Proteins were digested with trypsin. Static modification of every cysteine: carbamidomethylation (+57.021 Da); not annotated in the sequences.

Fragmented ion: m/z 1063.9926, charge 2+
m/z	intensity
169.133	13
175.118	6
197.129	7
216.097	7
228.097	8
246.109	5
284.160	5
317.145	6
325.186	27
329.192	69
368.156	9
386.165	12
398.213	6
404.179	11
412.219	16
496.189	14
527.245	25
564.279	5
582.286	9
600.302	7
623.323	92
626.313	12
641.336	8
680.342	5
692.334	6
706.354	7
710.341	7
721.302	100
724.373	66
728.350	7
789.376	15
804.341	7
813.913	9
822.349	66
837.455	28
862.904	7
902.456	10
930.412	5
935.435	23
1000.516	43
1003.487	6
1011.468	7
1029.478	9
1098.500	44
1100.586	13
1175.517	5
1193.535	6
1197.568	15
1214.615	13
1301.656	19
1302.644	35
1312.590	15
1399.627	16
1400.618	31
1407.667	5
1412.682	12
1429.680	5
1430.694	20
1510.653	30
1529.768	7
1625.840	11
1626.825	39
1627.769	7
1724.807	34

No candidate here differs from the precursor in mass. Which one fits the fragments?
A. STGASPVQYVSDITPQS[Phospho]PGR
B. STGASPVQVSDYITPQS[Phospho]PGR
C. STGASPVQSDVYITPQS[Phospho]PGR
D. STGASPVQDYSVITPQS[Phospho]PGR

(C)
How many b and y ions does each candidate match? 12 for A, 14 for B, 17 for C and 12 for D.

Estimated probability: 99%
Fragment matches: int. PV-CO (169.133) | y(1)+ (175.118) | int. PV (197.129) | int. QS (216.097) | b(3)-H2O+ (228.097) | b(3)+ (246.109) | int. SPV (284.160) | b(4)+ (317.145) | int. PVQ (325.186) | y(3)+ (329.192) | b(5)-H2O+ (386.165) | y(4)-H3PO4+ (398.213) | b(5)+ (404.179) | int. SPVQ (412.219) | y(4)+ (496.189) | int. PVQSD (527.245) | b(7)-H2O+ (582.286) | b(7)+ (600.302) | y(6)-H3PO4+ (623.323) | int. PVQSDV (626.313) | b(8)-H2O+ (710.341) | y(6)+ (721.302) | y(7)-H3PO4+ (724.373) | b(8)+ (728.350) | y(7)-H2O+ (804.341) | y(7)+ (822.349) | y(8)-H3PO4+ (837.455) | b(10)+ (930.412) | y(8)+ (935.435) | y(9)-H3PO4+ (1000.516) | b(11)-H2O+ (1011.468) | b(11)+ (1029.478) | y(9)+ (1098.500) | b(12)-NH3+ (1175.517) | y(10)+ (1197.568) | y(11)-H3PO4+ (1214.615) | y(12)-H3PO4+ (1301.656) | y(11)+ (1312.590) | y(12)+ (1399.627) | y(13)-H3PO4+ (1429.680) | y(13)-NH3+ (1510.653) | y(15)-H3PO4+ (1625.840)